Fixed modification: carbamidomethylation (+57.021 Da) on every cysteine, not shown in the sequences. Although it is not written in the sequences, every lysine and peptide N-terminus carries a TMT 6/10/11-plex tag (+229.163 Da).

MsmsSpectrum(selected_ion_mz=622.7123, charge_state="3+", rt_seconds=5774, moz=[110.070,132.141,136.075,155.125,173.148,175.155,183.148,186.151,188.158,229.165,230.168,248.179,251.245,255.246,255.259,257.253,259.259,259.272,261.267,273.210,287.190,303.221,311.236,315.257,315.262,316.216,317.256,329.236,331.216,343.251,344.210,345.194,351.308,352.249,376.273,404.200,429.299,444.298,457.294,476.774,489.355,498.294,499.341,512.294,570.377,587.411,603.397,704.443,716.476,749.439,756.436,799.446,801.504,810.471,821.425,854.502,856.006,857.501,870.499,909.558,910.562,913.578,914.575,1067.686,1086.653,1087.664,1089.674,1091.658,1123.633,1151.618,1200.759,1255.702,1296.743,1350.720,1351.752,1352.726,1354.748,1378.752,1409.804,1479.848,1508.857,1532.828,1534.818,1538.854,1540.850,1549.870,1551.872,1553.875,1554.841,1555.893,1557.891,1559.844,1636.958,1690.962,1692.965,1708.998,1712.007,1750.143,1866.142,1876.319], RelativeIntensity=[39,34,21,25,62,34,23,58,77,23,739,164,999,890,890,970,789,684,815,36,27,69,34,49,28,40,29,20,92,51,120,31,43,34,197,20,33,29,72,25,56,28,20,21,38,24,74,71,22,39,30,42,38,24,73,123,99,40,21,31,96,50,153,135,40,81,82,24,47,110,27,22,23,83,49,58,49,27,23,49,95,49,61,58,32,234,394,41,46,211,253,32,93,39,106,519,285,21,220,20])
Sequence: unidentified

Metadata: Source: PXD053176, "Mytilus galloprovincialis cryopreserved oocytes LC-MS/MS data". The analysed material came from Mytilus galloprovincialis. Sample details: material: oocytes; multiplexed conditions: seawater control, DMSO 1.5 M, ethylene glycol 1.5 M, each cryoprotectant with flash freezing or monitored slow freezing; fraction: 7. The digest was prepared with trypsin. Measurements were performed with LTQ Orbitrap Elite as the instrument.